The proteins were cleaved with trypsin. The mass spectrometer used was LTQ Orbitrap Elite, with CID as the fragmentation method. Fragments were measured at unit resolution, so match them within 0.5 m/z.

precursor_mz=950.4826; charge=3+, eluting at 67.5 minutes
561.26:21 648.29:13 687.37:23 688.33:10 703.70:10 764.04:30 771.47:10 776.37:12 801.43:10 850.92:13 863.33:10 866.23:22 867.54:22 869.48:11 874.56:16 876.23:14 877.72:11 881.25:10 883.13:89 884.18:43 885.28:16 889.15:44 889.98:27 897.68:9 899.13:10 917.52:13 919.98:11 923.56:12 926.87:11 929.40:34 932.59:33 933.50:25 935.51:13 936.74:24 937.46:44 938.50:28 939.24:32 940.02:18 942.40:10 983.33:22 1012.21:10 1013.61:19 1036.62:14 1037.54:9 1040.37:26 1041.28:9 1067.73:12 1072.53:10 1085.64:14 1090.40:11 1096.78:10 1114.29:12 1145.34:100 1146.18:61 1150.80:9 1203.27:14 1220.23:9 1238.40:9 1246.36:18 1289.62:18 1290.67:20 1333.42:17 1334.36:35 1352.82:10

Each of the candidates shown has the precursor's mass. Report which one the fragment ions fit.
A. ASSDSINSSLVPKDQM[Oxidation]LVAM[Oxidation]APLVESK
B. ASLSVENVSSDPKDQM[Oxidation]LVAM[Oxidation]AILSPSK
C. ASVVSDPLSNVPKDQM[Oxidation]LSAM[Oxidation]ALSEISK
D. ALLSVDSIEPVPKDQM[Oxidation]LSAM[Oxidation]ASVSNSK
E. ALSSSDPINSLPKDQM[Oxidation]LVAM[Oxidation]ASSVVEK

ALSSSDPINSLPKDQM[Oxidation]LVAM[Oxidation]ASSVVEK (E). The number of matched b and y ions is 3 for A, 7 for B, 6 for C, 3 for D and 19 for E.

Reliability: 99%
Marked peaks:
648.29 y6
866.23 y8
937.46 y9
1036.62 y10
883.13 y16^2
939.24 y17^2
1040.37 y19^2
1096.78 y20^2
1246.36 y23^2
1289.62 y24^2
1333.42 y25^2
889.15 y25^3
771.47 b8
1085.64 b11
850.92 b16^2
1238.40 b24^2
561.26 y5 or b6
1145.34 y21^2 or b22^2
938.50 y9 iso1
1037.54 y10 iso1